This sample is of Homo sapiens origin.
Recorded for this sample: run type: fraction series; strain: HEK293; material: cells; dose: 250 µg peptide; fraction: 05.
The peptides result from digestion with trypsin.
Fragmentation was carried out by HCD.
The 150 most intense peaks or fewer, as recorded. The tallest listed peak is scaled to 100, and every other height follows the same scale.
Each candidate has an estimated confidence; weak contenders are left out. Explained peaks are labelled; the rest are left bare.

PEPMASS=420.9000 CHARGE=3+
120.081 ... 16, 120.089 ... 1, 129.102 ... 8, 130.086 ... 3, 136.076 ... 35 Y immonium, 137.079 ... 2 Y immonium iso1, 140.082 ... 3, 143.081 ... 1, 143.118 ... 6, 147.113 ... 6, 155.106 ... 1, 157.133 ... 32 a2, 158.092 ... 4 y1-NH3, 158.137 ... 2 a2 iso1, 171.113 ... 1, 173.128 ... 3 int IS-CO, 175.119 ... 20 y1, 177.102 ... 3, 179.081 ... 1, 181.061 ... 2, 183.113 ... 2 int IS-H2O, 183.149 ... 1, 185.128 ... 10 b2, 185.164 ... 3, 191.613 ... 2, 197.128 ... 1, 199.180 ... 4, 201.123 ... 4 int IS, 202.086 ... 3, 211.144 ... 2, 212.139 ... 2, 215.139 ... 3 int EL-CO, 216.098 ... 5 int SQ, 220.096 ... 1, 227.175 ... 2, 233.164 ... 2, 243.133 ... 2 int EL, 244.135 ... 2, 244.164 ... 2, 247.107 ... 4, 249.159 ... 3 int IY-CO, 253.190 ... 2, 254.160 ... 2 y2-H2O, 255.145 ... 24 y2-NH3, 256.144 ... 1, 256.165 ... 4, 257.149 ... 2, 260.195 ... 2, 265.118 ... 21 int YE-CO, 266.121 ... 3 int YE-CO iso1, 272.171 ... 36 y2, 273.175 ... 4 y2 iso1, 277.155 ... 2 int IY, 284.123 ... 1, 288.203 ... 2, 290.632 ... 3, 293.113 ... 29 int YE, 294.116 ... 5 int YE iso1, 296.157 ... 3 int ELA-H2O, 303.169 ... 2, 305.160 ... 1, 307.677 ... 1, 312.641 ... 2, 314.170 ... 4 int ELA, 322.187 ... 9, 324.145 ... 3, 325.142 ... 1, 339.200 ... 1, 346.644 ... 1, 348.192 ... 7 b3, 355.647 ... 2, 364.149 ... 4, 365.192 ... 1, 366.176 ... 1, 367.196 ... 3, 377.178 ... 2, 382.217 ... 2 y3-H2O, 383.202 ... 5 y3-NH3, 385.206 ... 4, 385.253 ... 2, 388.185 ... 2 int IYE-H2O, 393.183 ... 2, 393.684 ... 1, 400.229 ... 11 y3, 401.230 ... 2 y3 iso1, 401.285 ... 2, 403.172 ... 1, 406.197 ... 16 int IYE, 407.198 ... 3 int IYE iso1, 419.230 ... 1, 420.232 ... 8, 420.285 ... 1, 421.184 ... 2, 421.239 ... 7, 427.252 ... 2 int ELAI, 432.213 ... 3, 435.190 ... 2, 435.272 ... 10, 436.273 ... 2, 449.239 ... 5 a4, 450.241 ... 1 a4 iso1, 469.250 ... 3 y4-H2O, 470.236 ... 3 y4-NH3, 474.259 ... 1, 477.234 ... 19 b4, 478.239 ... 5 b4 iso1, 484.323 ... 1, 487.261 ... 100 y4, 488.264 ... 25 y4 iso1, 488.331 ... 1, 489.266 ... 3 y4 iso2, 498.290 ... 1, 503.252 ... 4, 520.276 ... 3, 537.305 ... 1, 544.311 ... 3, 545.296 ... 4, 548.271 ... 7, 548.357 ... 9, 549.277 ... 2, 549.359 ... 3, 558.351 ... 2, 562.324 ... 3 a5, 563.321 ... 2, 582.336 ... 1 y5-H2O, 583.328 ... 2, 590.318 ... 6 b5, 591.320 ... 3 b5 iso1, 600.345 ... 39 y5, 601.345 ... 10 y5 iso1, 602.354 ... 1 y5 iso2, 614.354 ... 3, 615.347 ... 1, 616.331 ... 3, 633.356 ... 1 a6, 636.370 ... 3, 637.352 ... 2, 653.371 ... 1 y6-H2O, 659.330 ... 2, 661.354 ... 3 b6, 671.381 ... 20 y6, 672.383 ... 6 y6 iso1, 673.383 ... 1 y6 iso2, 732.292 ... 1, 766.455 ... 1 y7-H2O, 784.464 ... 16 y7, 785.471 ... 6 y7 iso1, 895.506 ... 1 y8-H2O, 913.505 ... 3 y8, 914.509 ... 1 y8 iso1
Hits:
- AIYELAISQPR [0.99]
Modifications: none | Chemical formula: C57H93N15O17 | Monoisotopic mass: 1259.6874 Da | Precursor error: -7.3 ppm | Intensity explained: 71% | Bond coverage: 9 of 10